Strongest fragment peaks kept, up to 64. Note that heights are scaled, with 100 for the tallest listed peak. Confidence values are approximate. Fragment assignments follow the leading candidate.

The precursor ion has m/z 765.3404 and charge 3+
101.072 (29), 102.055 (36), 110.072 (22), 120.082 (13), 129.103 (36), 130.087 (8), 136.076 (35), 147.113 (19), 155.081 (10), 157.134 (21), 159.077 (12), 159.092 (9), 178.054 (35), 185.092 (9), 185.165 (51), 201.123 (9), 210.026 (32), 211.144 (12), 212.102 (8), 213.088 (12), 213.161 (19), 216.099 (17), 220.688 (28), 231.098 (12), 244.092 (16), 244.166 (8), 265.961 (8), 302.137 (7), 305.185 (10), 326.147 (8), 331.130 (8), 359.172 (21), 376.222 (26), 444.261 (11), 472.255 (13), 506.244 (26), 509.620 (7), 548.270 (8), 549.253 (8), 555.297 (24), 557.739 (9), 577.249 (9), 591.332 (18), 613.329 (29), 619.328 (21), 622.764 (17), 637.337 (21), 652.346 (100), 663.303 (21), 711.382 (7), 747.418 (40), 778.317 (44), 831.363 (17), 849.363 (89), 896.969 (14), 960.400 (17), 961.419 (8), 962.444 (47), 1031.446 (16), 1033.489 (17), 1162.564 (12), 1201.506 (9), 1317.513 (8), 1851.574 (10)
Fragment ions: 147.113 (y1 +K); 305.185 (y3 +SA); 376.222 (y4 +A); 548.270 (y6 +GD); 663.303 (y7 +D); 778.317 (y8 +D); 849.363 (y9 +A); 962.444 (y10 +L); 1033.489 (y11 +A); 326.147 (b3 +TSH); 831.363 (b7); 960.400 (b8 +E); 1031.446 (b9 +A); 129.103 (y1-H2O); 130.087 (y1-NH3); 201.123 (y2-NH3); 557.739 (b10-H2O++); 622.764 (b11-NH3++); 244.092 (internal GDA); 302.137 (internal EAT); 102.055 (imm E); 110.072 (imm H); 136.076 (imm Y)
Interpretation: TSHLDYNEATEALADDGDASAK
P(correct): 0.99
Elemental formula: C94H144N26O41
Precursor error: +0.5 ppm
Cleavages seen: 13 of 21
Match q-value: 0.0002
Neutral mass: 2292.999 Da

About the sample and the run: Proteolytic enzyme: trypsin. Instrument used: Orbitrap Fusion. The peak lists were processed by MaxQuant, which moves fragments of known charge to their 1+ m/z.